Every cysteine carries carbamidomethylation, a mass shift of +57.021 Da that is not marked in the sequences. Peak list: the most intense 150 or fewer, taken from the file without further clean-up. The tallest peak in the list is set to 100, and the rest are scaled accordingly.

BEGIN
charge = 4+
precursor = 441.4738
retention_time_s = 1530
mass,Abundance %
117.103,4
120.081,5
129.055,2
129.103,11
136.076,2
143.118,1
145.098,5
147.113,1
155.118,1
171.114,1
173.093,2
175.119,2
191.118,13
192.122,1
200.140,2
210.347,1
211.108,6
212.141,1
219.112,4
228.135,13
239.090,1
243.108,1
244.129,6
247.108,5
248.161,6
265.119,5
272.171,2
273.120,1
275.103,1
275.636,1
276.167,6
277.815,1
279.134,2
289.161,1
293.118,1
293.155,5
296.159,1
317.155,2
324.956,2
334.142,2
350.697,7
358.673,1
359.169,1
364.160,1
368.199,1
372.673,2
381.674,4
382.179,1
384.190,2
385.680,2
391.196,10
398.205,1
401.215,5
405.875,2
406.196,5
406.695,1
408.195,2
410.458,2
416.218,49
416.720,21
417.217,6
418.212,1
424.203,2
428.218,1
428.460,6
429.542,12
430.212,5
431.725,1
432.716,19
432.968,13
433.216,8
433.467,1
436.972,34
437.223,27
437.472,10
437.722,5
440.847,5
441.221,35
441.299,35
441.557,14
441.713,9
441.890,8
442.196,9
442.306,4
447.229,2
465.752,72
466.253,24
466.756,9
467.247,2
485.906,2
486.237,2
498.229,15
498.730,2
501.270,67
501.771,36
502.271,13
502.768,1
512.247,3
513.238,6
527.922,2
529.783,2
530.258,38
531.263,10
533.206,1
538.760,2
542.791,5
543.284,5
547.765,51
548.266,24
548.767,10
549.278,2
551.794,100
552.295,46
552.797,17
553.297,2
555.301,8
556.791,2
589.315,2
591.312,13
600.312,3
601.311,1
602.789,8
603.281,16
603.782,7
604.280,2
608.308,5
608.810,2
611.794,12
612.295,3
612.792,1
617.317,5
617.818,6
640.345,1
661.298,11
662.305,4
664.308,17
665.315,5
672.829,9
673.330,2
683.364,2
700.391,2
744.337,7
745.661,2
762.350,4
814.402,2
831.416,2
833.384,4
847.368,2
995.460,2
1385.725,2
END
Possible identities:
* KSGQEMTAVMQSGRPR: firm
PTMs: none
Monoisotopic mass: 1761.8614 Da
Error: +2.6 ppm
Intensity explained: 56%
Species: Homo sapiens
Measured neutral mass: 1761.866 Da
Assigned peaks:
175.119 → y1+
272.171 → y2+
700.391 → y6+
350.697 → y6++
416.218 → y7++
277.815 → y7+++
465.752 → y8++
501.270 → y9++
551.794 → y10++
368.199 → y10+++
617.317 → y11++
401.215 → b4+
530.258 → b5+
661.298 → b6+
762.350 → b7+
381.674 → b7++
833.384 → b8+
555.301 → y5-NH3+
683.364 → y6-NH3+
814.402 → y7-NH3+
542.791 → y10-H2O++
543.284 → y10-NH3++
608.308 → y11-H2O++
672.829 → y12-H2O++
384.190 → b4-NH3+
512.247 → b5-H2O+
744.337 → b7-H2O+
372.673 → b7-H2O++
436.972 → precursor-H2O++++
143.118 → int AV-CO
145.098 → int TA-CO
171.114 → int AV
173.093 → int TA
273.120 → int SGQ
430.212 → int AVMQ
382.179 → b7++ iso1
416.720 → y7++ iso1
437.223 → precursor-H2O++++ iso1
437.472 → precursor-H2O++++ iso2
437.722 → precursor-H2O++++ iso3
466.253 → y8++ iso1
466.756 → y8++ iso2
501.771 → y9++ iso1
502.271 → y9++ iso2
531.263 → b5+ iso1
552.295 → y10++ iso1
552.797 → y10++ iso2
553.297 → y10++ iso3
608.810 → y11-H2O++ iso1
617.818 → y11++ iso1
662.305 → b6+ iso1
673.330 → y12-H2O++ iso1

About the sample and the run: The sample analysed here came from Homo sapiens. Cleaved with trypsin. Fragment ions were generated by HCD.